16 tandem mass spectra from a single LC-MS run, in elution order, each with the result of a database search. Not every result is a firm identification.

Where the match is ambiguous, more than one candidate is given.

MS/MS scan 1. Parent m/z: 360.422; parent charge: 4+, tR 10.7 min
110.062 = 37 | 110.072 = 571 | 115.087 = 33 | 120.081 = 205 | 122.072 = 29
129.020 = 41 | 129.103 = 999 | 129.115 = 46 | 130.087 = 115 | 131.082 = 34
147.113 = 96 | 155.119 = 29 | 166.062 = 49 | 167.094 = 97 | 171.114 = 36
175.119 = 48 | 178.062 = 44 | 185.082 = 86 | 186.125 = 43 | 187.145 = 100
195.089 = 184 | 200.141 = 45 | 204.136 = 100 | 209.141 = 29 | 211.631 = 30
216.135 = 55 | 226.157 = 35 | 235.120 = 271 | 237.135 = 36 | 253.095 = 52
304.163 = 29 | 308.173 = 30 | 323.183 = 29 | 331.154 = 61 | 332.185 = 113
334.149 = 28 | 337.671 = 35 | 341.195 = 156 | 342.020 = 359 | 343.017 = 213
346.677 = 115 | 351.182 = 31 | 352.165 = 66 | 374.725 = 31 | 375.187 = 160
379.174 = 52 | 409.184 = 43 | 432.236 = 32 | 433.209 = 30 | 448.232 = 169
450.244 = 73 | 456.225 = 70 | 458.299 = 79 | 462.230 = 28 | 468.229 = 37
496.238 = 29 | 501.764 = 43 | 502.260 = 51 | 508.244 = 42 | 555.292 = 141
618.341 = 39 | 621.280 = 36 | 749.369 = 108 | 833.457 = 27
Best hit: IFENHDIHEER (confidence 0.80); alternatively something else (confidence 0.20)
Precursor neutral mass: 1437.659 Da
What each peak is: 110.072 imm. H | 120.081 imm. F | 379.174 b9(3+) | 175.119 y1 | 129.115 imm. R | 468.229 y7(2+) | 433.209 y3 | 304.163 y2

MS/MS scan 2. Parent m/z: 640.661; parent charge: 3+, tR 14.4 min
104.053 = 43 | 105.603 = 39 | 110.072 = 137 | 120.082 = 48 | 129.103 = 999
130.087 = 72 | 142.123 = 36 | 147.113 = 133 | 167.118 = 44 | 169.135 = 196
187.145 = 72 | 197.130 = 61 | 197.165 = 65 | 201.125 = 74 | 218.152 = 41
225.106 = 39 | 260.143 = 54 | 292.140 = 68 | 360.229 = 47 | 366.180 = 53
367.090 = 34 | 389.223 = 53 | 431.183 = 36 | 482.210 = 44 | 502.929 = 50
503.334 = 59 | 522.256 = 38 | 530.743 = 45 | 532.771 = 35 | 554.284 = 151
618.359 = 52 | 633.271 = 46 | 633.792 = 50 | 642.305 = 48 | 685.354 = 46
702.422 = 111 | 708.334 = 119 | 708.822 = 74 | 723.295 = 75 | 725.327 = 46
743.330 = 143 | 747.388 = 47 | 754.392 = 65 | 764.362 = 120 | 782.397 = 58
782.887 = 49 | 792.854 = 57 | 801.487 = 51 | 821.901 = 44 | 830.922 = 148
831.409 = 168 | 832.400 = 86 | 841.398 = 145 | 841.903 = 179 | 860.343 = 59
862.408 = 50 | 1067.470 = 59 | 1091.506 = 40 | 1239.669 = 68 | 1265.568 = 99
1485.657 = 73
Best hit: KMPGHMGNEHVTIQNVK (confidence 0.90)
Theoretical neutral mass: 1918.9506 Da
Precursor neutral mass: 1918.961 Da
What each peak is: 129.103 y1-H2O | 554.284 y15(3+) | 830.922 y15(2+) | 110.072 imm. H | 147.113 y1 | 708.334 b13-NH3(2+) | 702.422 y6 | 130.087 y1-NH3 | 782.397 y14(2+) | 260.143 b2 | 801.487 y7 | 360.229 y3 | 685.354 y12(2+) | 821.901 y15-H2O(2+) | 104.053 imm. M

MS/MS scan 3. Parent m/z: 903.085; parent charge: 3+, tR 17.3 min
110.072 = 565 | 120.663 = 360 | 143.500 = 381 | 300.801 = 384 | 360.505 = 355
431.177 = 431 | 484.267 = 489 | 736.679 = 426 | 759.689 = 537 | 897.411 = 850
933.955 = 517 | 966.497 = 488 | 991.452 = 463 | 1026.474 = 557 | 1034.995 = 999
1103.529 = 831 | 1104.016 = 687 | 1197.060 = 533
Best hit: SDLDAHSDTYFNTHHPSPEQRPR (confidence 0.90)
Theoretical neutral mass: 2706.2171 Da
Precursor neutral mass: 2706.233 Da
What each peak is: 1034.995 y17(2+) | 897.411 parent-NH3(3+) | 1103.529 y18(2+) | 110.072 imm. H | 1026.474 y17-NH3(2+) | 933.955 y15(2+) | 966.497 y8 | 991.452 y16(2+) | 431.177 b4

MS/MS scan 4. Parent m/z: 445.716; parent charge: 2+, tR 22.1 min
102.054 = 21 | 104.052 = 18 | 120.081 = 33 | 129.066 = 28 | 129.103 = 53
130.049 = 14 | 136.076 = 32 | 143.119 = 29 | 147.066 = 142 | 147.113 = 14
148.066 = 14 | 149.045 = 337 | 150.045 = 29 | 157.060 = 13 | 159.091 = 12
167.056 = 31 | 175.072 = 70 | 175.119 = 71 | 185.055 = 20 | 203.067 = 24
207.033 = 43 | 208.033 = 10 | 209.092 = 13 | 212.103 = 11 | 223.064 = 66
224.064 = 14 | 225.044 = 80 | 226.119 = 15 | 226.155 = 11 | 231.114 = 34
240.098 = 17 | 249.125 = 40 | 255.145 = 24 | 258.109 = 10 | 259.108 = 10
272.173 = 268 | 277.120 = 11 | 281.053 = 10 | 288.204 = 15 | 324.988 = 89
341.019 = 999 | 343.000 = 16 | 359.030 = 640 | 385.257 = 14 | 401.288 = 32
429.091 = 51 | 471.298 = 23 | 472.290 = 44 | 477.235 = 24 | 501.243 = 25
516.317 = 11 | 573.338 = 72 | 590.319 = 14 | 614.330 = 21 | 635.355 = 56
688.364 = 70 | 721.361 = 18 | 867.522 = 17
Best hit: DSDGDILR (confidence 0.90)
Theoretical neutral mass: 889.4141 Da
Precursor neutral mass: 889.417 Da
What each peak is: 573.338 y5 | 175.119 y1 | 688.364 y6 | 175.072 a2 | 401.288 y3 | 203.067 b2 | 185.055 b2-H2O | 288.204 y2 | 516.317 y4

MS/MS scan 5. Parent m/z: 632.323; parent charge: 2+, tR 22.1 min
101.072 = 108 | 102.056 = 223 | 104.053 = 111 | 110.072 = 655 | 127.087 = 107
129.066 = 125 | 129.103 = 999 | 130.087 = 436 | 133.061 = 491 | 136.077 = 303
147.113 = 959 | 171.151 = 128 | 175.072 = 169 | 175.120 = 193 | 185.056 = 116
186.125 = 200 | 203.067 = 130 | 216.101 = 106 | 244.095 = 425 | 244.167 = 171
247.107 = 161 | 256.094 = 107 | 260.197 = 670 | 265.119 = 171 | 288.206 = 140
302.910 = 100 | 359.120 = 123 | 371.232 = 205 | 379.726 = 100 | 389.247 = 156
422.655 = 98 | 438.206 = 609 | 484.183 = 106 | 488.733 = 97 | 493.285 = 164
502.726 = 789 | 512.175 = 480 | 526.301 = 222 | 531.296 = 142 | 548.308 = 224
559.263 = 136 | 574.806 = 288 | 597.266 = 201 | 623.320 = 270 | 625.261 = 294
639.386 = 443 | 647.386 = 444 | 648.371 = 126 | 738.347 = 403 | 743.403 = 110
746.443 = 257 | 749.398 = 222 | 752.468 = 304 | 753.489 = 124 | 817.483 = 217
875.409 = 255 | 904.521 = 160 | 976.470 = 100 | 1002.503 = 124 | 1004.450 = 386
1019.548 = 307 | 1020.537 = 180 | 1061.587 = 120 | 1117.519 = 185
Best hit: DSGDHILHELK (confidence 0.99)
Theoretical neutral mass: 1262.6255 Da
Precursor neutral mass: 1262.631 Da
What each peak is: 129.103 y1-H2O | 147.113 y1 | 502.726 b9(2+) | 260.197 y2 | 110.072 imm. H | 438.206 b8(2+) | 512.175 b5 | 639.386 y5 | 130.087 y1-NH3 | 738.347 b7 | 1004.450 b9 | 752.468 y6 | 625.261 b6 | 574.806 y10(2+) | 623.320 parent-H2O(2+) | 875.409 b8 | 102.056 imm. E | 526.301 y4 | 371.232 y3-H2O | 597.266 a6 | 1117.519 b10 | 175.072 a2 | 531.296 y9(2+) | 559.263 b10(2+) | 203.067 b2 | 1061.587 y9 | 185.056 b2-H2O | 484.183 a5

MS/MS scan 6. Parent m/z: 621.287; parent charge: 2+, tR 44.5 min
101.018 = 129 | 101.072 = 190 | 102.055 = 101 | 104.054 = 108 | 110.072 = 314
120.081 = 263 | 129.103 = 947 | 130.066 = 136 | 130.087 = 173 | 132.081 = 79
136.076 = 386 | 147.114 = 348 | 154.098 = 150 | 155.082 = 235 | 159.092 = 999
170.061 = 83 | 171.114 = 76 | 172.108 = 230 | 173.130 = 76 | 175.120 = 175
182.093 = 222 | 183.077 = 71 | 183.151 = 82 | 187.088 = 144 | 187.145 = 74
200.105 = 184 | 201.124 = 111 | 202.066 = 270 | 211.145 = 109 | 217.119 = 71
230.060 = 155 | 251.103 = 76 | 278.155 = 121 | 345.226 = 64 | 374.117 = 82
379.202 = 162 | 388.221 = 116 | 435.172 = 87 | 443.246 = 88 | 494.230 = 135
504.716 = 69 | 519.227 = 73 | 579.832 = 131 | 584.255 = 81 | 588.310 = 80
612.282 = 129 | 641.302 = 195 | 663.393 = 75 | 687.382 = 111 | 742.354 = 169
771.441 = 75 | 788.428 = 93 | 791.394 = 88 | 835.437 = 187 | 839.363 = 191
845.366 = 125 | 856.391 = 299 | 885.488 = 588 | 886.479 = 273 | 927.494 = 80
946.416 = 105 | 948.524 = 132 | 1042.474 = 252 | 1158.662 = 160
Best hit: QAWNTFDTMK (confidence 0.99)
Theoretical neutral mass: 1240.5547 Da
Precursor neutral mass: 1240.559 Da
What each peak is: 159.092 imm. W | 129.103 y1-H2O | 147.114 y1 | 856.391 y7 | 120.081 imm. F | 1042.474 y8 | 172.108 a2 | 182.093 b2-H2O | 641.302 y5 | 839.363 y7-NH3 | 101.072 a1 | 200.105 b2 | 130.087 y1-NH3 | 742.354 y6 | 379.202 y3 | 494.230 y4 | 612.282 parent-H2O(2+) | 845.366 b7-H2O | 278.155 y2 | 104.054 imm. M | 946.416 b8-H2O | 584.255 b5-NH3 | 183.077 b2-NH3

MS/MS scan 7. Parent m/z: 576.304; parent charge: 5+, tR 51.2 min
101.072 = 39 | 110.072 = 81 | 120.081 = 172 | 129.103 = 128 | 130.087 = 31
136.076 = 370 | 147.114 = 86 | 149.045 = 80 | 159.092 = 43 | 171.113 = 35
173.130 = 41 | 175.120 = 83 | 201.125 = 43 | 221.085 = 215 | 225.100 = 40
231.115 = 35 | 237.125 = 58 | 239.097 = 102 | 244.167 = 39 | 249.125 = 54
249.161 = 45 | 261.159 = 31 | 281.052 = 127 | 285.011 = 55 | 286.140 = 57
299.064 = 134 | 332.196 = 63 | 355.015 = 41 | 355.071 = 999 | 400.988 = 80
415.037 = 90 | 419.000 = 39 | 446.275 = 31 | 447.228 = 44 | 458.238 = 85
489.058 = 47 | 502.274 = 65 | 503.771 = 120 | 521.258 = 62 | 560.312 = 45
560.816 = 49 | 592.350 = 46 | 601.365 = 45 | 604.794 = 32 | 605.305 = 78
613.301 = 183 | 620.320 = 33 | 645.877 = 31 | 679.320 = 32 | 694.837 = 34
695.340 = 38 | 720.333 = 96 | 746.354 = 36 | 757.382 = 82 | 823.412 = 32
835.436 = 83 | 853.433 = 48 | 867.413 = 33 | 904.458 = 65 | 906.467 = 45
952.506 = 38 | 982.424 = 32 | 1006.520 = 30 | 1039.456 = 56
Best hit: SHSKPQIDIILGVTYPSHFHSINMR (confidence 0.99)
Theoretical neutral mass: 2876.4756 Da
Precursor neutral mass: 2876.484 Da
What each peak is: 136.076 imm. Y | 613.301 y10(2+) | 120.081 imm. F | 503.771 b9(2+) | 175.120 y1 | 757.382 y6 | 110.072 imm. H | 904.458 y7 | 521.258 y8(2+) | 560.816 b10(2+) isotope | 560.312 b10(2+) | 447.228 b8(2+) | 225.100 b2 | 101.072 imm. Q | 695.340 y11(2+) isotope | 694.837 y11(2+) | 620.320 y5 | 823.412 y14(2+) | 604.794 y10-NH3(2+) | 1006.520 b9
Looks chimeric with: LGDFDFPADR, 2+, precursor 576.77. Ions: 171.113 b2 | 286.140 b3 | 458.238 y4 | 605.305 y5 | 720.333 y6 | 1039.456 y9

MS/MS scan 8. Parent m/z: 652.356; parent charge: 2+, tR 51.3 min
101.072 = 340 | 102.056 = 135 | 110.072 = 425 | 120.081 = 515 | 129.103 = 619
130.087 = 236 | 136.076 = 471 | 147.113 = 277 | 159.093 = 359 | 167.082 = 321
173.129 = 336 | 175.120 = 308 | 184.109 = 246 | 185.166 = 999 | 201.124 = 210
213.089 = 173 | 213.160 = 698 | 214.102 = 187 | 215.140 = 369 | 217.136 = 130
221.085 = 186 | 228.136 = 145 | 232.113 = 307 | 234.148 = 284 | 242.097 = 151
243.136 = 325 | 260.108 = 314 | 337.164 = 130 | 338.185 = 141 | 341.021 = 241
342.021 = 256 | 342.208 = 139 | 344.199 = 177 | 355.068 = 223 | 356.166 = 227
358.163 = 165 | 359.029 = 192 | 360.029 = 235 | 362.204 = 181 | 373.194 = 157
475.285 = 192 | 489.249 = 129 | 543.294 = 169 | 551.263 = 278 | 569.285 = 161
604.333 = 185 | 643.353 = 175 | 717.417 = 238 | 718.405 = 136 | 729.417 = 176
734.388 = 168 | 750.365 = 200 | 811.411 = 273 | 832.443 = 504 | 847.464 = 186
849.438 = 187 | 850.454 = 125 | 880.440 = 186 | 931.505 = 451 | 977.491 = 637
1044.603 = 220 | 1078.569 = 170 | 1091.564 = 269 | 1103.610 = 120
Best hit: QMIVDLEIQSK (confidence 0.90)
Theoretical neutral mass: 1302.6853 Da
Precursor neutral mass: 1302.697 Da
What each peak is: 129.103 y1-H2O | 832.443 y7 | 931.505 y8 | 101.072 a1 | 260.108 b2 | 232.113 a2 | 234.148 y2 | 147.113 y1 | 811.411 b7-H2O | 717.417 y6 | 130.087 y1-NH3 | 356.166 b3-NH3 | 1044.603 y9 | 475.285 y4 | 604.333 y5 | 362.204 y3 | 344.199 y3-H2O | 643.353 parent-H2O(2+) | 358.163 int. DLE | 569.285 b5-H2O | 373.194 b3 | 242.097 b2-H2O | 102.056 imm. E

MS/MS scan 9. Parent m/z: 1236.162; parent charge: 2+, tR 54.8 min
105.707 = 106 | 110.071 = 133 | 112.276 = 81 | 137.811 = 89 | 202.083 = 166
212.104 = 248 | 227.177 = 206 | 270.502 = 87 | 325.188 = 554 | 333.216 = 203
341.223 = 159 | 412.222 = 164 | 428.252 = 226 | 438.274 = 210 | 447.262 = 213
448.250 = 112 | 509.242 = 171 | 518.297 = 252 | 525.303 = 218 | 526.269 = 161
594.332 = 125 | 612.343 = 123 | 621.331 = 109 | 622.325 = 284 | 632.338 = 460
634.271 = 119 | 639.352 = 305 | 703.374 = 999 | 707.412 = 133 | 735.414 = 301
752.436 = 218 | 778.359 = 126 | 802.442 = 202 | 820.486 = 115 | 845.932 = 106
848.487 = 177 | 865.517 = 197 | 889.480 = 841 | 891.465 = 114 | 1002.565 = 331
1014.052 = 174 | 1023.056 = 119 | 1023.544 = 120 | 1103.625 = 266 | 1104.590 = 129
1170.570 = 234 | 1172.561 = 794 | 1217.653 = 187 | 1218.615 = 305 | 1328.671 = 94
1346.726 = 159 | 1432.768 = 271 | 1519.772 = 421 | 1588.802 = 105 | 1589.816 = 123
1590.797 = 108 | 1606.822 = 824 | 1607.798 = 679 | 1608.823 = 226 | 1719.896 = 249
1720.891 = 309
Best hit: LLNSPNLLSSSQNTISVANANSVK (confidence 0.99)
Theoretical neutral mass: 2470.3027 Da
Precursor neutral mass: 2470.309 Da
What each peak is: 703.374 y7 | 889.480 y9 | 1606.822 y16 | 325.188 int. PNL | 632.338 y6 | 1519.772 y15 | 1002.565 y10 | 1720.891 y17 isotope | 639.352 b6 | 735.414 b7-NH3 | 622.325 b6-NH3 | 1432.768 y14 | 1103.625 y11 | 518.297 y5 | 1719.896 y17 | 212.104 int. PN | 428.252 b4 | 525.303 b5 | 752.436 b7 | 447.262 y4 | 438.274 int. PNLL | 227.177 b2 | 333.216 y3 | 802.442 y8 | 865.517 b8 | 1217.653 y12 | 848.487 b8-NH3 | 202.083 int. NS | 412.222 int. LNSP | 341.223 b3 | 1589.816 y16-NH3 | 612.343 int. PNLLSS | 621.331 b6-H2O | 1588.802 y16-H2O | 1328.671 y13-NH3

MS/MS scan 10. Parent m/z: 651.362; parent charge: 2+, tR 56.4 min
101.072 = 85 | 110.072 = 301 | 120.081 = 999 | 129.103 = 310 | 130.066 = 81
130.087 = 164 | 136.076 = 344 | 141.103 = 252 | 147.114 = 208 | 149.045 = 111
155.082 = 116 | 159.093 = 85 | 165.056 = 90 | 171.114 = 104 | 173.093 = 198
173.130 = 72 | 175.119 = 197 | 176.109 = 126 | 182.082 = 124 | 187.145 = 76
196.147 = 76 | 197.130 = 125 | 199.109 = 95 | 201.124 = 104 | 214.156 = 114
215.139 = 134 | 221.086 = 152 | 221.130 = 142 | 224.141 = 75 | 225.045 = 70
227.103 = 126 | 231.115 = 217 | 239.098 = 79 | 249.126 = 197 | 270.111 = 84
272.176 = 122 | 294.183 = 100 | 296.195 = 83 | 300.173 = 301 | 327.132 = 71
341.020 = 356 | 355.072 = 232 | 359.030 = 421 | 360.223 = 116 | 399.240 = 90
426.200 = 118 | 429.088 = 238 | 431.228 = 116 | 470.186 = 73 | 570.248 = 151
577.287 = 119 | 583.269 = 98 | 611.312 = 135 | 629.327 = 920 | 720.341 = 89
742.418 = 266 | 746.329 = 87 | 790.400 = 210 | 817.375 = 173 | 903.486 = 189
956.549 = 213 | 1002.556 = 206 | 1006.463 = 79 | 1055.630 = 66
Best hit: LWVIGGVAEETK (confidence 0.90)
Theoretical neutral mass: 1300.7027 Da
Precursor neutral mass: 1300.709 Da
What each peak is: 129.103 y1-H2O | 300.173 b2 | 790.400 y8 | 147.114 y1 | 1002.556 y10 | 903.486 y9 | 130.087 y1-NH3 | 272.176 a2 | 577.287 y5 | 399.240 b3 | 159.093 imm. W

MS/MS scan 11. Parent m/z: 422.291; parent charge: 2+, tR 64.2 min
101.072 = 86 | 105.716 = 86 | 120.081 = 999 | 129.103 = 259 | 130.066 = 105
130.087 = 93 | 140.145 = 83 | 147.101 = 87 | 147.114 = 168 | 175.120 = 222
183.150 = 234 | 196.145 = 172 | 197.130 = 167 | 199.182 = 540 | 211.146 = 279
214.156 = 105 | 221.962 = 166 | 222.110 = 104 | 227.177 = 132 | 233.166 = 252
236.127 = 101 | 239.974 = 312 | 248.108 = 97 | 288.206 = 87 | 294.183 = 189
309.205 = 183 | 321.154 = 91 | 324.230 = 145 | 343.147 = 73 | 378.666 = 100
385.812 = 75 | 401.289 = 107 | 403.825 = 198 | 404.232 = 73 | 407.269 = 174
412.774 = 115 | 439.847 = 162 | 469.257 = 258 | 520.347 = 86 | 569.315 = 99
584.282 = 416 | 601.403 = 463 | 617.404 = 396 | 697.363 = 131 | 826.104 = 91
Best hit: IIPILFK (confidence 0.99)
Theoretical neutral mass: 842.5630 Da
Precursor neutral mass: 842.567 Da
What each peak is: 120.081 imm. F | 199.182 a2 | 617.404 y5 | 129.103 y1-H2O | 294.183 y2 | 309.205 y5(2+) | 407.269 y3 | 147.114 y1 | 324.230 b3 | 227.177 b2 | 130.087 y1-NH3 | 520.347 y4

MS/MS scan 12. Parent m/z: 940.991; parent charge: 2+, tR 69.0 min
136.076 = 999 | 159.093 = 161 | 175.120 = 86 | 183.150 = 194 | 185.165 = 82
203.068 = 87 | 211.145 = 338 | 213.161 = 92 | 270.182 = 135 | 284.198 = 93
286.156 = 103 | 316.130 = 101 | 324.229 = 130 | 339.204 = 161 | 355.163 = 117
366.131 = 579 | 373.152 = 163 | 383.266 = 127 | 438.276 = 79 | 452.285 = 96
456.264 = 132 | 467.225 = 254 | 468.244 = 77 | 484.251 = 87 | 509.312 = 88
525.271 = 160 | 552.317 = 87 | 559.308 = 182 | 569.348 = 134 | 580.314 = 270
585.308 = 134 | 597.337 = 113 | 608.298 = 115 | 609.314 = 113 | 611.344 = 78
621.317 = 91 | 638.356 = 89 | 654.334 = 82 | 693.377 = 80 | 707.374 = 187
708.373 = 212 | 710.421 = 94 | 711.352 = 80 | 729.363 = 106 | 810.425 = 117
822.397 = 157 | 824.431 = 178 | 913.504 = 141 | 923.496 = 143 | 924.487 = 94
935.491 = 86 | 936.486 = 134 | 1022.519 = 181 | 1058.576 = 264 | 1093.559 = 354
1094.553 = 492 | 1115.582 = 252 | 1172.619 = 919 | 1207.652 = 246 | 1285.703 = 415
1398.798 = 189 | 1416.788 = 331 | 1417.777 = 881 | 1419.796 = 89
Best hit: SDYVPLIASIDVGTTSSR (confidence 0.99)
Theoretical neutral mass: 1879.9527 Da
Precursor neutral mass: 1879.967 Da
What each peak is: 136.076 imm. Y | 366.131 b3 | 1093.559 y11 | 1416.788 y14 | 707.374 y7 | 1022.519 y10 | 822.397 y8 | 324.229 int. PLI | 608.298 y6 | 203.068 b2 | 935.491 y9 | 175.120 y1 | 468.244 y9(2+)

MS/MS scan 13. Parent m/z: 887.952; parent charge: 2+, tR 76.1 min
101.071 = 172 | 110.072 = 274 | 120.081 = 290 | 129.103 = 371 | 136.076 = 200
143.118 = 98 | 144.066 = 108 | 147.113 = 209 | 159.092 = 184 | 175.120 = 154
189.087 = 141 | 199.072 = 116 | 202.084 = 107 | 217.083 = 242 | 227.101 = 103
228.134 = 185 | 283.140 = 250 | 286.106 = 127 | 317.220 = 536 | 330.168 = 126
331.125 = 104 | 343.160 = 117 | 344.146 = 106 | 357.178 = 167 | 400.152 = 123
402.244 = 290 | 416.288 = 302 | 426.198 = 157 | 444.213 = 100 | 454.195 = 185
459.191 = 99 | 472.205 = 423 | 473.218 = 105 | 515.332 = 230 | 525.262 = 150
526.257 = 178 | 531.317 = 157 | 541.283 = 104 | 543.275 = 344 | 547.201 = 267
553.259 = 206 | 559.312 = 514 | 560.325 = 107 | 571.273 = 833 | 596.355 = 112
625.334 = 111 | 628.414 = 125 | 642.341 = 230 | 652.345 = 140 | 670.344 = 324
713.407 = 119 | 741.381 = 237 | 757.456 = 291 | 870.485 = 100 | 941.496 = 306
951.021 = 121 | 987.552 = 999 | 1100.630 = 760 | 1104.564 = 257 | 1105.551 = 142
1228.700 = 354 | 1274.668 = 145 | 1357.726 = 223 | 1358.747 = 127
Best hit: DTSNEQLTEELLNLR (confidence 0.99)
Theoretical neutral mass: 1773.8745 Da
Precursor neutral mass: 1773.889 Da
What each peak is: 987.552 y8 | 1100.630 y9 | 1228.700 y10 | 757.456 y6 | 402.244 y3 | 547.201 b5 | 217.083 b2 | 515.332 y4 | 1357.726 y11 | 101.071 imm. Q | 175.120 y1 | 189.087 a2 | 286.106 b3-H2O | 628.414 y5 | 400.152 b4-H2O | 199.072 b2-H2O | 331.125 int. SNE

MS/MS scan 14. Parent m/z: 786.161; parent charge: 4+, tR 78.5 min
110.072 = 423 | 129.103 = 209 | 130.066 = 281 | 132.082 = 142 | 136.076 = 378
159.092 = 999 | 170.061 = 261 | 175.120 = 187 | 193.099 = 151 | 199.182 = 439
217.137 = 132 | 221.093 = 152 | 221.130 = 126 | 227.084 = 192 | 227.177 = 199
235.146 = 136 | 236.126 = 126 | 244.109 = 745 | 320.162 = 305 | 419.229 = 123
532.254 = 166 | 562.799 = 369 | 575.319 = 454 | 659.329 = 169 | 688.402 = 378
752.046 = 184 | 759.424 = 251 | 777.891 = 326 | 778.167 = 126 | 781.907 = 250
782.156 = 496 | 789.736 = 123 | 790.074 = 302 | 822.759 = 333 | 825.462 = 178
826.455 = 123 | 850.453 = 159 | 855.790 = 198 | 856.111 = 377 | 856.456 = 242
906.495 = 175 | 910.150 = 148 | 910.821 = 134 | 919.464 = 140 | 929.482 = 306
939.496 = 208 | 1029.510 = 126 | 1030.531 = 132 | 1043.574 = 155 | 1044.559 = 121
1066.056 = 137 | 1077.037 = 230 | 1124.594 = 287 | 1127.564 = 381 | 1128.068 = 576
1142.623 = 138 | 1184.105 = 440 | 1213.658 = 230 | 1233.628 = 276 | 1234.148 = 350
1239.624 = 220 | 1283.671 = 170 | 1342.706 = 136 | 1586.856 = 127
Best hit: WGLGYVVLTTVDRDDLVDGGANHLAETVR (confidence 0.99)
Theoretical neutral mass: 3140.5891 Da
Precursor neutral mass: 3140.615 Da
What each peak is: 159.092 imm. W | 244.109 b2 | 1128.068 y21(2+) isotope | 782.156 parent-NH3(4+) isotope | 575.319 y5 | 1184.105 y22(2+) | 110.072 imm. H | 1127.564 y21(2+) | 688.402 y6 | 136.076 imm. Y | 562.799 y11(2+) | 822.759 y23(3+) | 320.162 int. GYV | 790.074 y22(3+) isotope | 1124.594 y11 | 1233.628 y23(2+) | 781.907 parent-NH3(4+) | 856.456 b24(3+) | 1077.037 y20(2+) | 1239.624 y12 | 939.496 y8 | 855.790 y24(3+) | 175.120 y1 | 752.046 y21(3+) | 825.462 y7 | 221.093 int. GY | 193.099 int. GY-CO | 910.150 y25(3+) | 919.464 y17(2+) | 1029.510 b19-NH3(2+) | 419.229 int. GYVV | 789.736 y22(3+)
Looks chimeric with: LLGSASAGIMEIAVFHPVDTISK, 3+, precursor 786.09. Ions: 227.177 b2 | 759.424 y7 | 1030.531 b11 | 1142.623 y10 | 1213.658 y11

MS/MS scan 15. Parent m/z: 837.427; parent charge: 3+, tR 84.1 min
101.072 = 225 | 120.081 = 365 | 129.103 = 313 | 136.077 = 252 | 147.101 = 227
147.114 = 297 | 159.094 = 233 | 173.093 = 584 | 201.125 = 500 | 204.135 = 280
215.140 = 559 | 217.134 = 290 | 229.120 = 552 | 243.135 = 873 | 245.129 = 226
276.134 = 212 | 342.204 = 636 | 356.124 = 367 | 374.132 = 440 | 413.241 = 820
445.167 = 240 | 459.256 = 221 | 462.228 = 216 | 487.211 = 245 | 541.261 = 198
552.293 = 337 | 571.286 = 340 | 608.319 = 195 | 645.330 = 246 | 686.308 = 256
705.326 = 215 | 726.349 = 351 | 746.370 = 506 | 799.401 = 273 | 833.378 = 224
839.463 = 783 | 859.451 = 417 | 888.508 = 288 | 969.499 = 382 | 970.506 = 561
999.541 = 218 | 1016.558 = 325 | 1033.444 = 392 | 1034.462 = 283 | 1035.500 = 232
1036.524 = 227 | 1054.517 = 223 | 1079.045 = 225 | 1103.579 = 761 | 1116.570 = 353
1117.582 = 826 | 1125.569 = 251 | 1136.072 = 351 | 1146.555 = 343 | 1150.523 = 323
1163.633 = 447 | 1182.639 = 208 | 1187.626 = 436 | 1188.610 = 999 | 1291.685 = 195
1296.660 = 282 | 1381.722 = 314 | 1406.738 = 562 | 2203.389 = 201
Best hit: DLIAIPNSELNALLAEQQDEEGK (confidence 0.90)
Theoretical neutral mass: 2509.2548 Da
Precursor neutral mass: 2509.259 Da
What each peak is: 413.241 b4 | 342.204 b3 | 229.120 b2 | 201.125 a2 | 1033.444 y9 | 1146.555 y10 | 129.103 y1-H2O | 147.114 y1 | 204.135 y2 | 101.072 imm. Q | 833.378 y7 | 462.228 y4

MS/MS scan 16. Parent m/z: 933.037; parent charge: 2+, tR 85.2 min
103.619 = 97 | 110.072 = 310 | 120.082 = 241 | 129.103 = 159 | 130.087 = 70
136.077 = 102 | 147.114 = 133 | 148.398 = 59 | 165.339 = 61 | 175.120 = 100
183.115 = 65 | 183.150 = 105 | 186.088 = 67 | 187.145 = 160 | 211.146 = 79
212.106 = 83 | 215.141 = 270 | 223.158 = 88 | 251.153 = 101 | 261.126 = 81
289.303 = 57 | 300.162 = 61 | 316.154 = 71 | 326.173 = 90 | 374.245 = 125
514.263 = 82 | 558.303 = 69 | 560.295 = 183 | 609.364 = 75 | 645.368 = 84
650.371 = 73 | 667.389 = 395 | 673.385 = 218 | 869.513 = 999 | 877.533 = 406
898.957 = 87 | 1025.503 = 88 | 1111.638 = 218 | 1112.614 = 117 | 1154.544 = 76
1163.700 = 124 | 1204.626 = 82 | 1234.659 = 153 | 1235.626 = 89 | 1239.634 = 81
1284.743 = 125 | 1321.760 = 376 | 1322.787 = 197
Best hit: TLITDPISFPLPPLQGR (confidence 0.90)
Theoretical neutral mass: 1864.0458 Da
Precursor neutral mass: 1864.059 Da
What each peak is: 877.533 y8 | 667.389 y6 | 1321.760 y12 | 215.141 b2 | 120.082 imm. F | 1111.638 y10 | 187.145 a2 | 175.120 y1 | 326.173 int. DPI | 650.371 y6-NH3

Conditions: This one is from Saccharomyces cerevisiae. The study screens AMPylated (and phosphorylated) proteins in yeast mitochondria from wild-type cells and cells lacking the SelO-family AMPylase Fmp40. Percoll-purified mitochondria from both strains were analysed label-free, alongside Trx3-myc pull-downs from both backgrounds. A role for Atp16 serine 29 modification in ATP synthase coupling was then tested with point mutants. Sample details: material: mitochondria; genotype: wild type; method: Orbitrap Exploris 480, DDA positive mode. Cleaved with trypsin. Tandem mass spectra were obtained by HCD.